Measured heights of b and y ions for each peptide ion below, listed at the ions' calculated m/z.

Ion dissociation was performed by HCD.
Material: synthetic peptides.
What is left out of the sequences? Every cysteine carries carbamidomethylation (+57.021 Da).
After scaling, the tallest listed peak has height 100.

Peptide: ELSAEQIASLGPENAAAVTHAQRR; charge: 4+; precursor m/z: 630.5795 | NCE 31
931.5032[3] (y18 2+)
929.4575[2] (b9)
874.9612[25] (y17 2+)
842.4254[2] (b8)
839.4426[39] (y16 2+)
797.4227[2] (y23 3+)
795.9266[15] (y15 2+)
782.3997[1] (b23 3+)
771.3883[6] (b7)
768.4224[1] (y6)
739.3846[100] (y14 2+)
710.8738[65] (y13 2+)
662.3475[10] (y12 2+)
658.3043[11] (b6)
597.8262[17] (y11 2+)
540.8047[7] (y10 2+)
530.9535[1] (y15 3+)
530.3157[1] (y4)
505.2861[8] (y9 2+)
493.2588[5] (y14 3+)
474.2516[16] (y13 3+)
469.7676[2] (y8 2+)
434.2490[1] (y7 2+)
401.2031[1] (b4)
337.1932[2] (y9 3+)
330.1660[1] (b3)
243.1339[4] (b2)
175.1190[5] (y1)

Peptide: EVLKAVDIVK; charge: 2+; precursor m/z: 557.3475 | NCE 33
967.5823[6] (b9)
885.5768[60] (y8)
868.5139[23] (b8)
772.4927[74] (y7)
755.4298[42] (b7)
644.3978[100] (y6)
640.4028[28] (b6)
573.3607[24] (y5)
541.3344[10] (b5)
492.8262[12] (y9 2+)
474.2922[16] (y4)
470.2973[8] (b4)
443.2920[33] (y8 2+)
386.7500[20] (y7 2+)
359.2653[22] (y3)
342.2024[7] (b3)
246.1812[37] (y2)
229.1183[65] (b2)
147.1128[69] (y1)

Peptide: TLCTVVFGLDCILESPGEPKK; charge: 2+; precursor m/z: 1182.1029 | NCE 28
1788.9200[23] (y16)
1689.8517[36] (y15)
1542.7832[57] (y14)
1372.6777[27] (y12)
1097.6201[23] (y10)
991.5281[25] (b9)
984.5360[23] (y9)
871.4520[39] (y8)
821.4226[24] (b7)
742.4094[90] (y7)
674.3542[43] (b6)
655.3774[100] (y6)
575.2858[63] (b5)
476.2173[28] (b4)
375.1697[31] (b3)
372.2605[98] (y3)
215.1390[28] (b2)

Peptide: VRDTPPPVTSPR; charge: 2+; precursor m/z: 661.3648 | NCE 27
1066.5527[78] (y10)
1050.5579[30] (b10)
951.5258[85] (y9)
850.4781[100] (y8)
753.4254[13] (y7)
656.3726[15] (y6)
472.2514[40] (b4)
425.7427[17] (y8 2+)
382.2085[13] (b7 2+)
371.2037[79] (b3)
256.1768[43] (b2)
175.1190[18] (y1)

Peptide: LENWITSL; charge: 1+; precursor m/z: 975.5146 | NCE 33
656.3402[6] (b5)
543.2562[34] (b4)
357.1768[100] (b3)
243.1339[37] (b2)

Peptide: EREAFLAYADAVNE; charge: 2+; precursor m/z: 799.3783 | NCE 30
1450.6962[2] (b13)
1336.6532[47] (b12)
1237.5848[61] (b11)
1166.5476[49] (b10)
1051.5208[20] (b9)
980.4836[37] (b8)
817.4203[88] (b7)
781.3363[3] (y7)
746.3832[38] (b6)
668.8303[1] (b12 2+)
633.2991[18] (b5)
619.2960[10] (b11 2+)
618.2729[3] (y6)
583.7775[37] (b10 2+)
547.2358[2] (y5)
526.2640[16] (b9 2+)
490.7455[33] (b8 2+)
486.2307[7] (b4)
432.2089[3] (y4)
415.1936[4] (b3)
409.2138[14] (b7 2+)
361.1718[13] (y3)
262.1034[100] (y2)
148.0604[13] (y1)

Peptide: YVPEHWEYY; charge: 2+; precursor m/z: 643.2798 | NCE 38
1023.4207[16] (y7)
941.4152[10] (b7)
812.3726[5] (b6)
797.3253[37] (y5)
660.2664[4] (y4)
626.2933[6] (b5)
399.1663[5] (y5 2+)
345.1445[64] (y2)
263.1390[38] (b2)
182.0812[100] (y1)

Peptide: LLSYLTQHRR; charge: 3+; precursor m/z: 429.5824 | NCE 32
956.5200[1] (b8)
810.4693[1] (y6)
697.3853[1] (y5)
596.3375[1] (y4)
587.3280[29] (y9 2+)
530.7859[100] (y8 2+)
487.2700[9] (y7 2+)
478.7636[3] (b8 2+)
468.2790[1] (y3)
405.7383[7] (y6 2+)
349.1963[4] (y5 2+)
298.6724[1] (y4 2+)
227.1754[6] (b2)
175.1190[15] (y1)

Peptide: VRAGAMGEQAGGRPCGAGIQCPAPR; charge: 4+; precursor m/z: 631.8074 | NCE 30
969.9547[4] (y19 2+)
962.9651[21] (b20 2+)
900.4356[19] (b9)
898.9358[39] (b19 2+)
898.4564[5] (y8)
876.9227[29] (y17 2+)
842.3937[86] (b18 2+)
813.8830[60] (b17 2+)
812.8934[98] (y16 2+)
778.3644[51] (b16 2+)
777.3748[100] (y15 2+)
772.3770[60] (b8)
749.8537[7] (b15 2+)
748.8641[9] (y14 2+)
728.3508[55] (y6)
714.3314[5] (y21 3+)
695.6560[4] (b21 3+)
643.3344[41] (b7)
621.3120[7] (b13 2+)
600.2922[56] (y5)
586.3130[36] (b6)
519.2454[6] (b16 3+)
486.2400[10] (b10 2+)
455.2725[15] (b5)
450.7214[13] (b9 2+)
440.2616[98] (y4)
386.6922[14] (b8 2+)
364.6790[8] (y6 2+)
343.2088[3] (y3)
322.1709[5] (b7 2+)
300.6497[7] (y5 2+)
272.1717[10] (y2)
256.1768[2] (b2)
220.6344[15] (y4 2+)
175.1190[6] (y1)